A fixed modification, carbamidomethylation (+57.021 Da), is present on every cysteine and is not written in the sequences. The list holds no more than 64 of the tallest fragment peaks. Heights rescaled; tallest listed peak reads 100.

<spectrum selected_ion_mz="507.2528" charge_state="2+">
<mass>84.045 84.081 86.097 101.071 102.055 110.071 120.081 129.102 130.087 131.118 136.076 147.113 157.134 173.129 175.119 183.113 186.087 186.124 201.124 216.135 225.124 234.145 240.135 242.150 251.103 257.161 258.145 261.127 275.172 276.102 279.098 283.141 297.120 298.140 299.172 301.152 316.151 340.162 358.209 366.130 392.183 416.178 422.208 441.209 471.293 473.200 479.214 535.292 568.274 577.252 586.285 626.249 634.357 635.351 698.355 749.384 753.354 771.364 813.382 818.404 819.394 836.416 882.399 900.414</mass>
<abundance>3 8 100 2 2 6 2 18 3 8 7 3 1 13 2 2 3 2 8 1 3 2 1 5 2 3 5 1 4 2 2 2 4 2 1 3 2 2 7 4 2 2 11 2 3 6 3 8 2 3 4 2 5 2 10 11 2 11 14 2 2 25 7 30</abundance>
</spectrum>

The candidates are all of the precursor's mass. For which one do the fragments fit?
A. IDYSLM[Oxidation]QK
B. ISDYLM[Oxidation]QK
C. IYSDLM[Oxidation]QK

Result: B, ISDYLM[Oxidation]QK.

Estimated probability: 99%
Peak identities:
84.045	Imm-Q-NH3
84.081	Imm-K-NH3
86.097	Imm-L/I
101.071	Imm-Q
129.102	y1-H2O
130.087	y1-NH3
136.076	Imm-Y
147.113	y1
173.129	a2
183.113	b2-H2O
201.124	b2
251.103	DY-CO internal
257.161	y2-H2O
258.145	y2-NH3
261.127	LM[Oxidation] internal
275.172	y2
276.102	M[Oxidation]Q internal
279.098	DY internal
298.140	b3-H2O
316.151	b3
358.209	y3-CH4SO
366.130	SDY internal
392.183	DYL internal
422.208	y3
471.293	y4-CH4SO
479.214	b4
535.292	y4
634.357	y5-CH4SO
635.351	y5-CH4SO 13C
698.355	y5
749.384	y6-CH4SO
813.382	y6
836.416	y7-CH4SO
882.399	y7-H2O
900.414	y7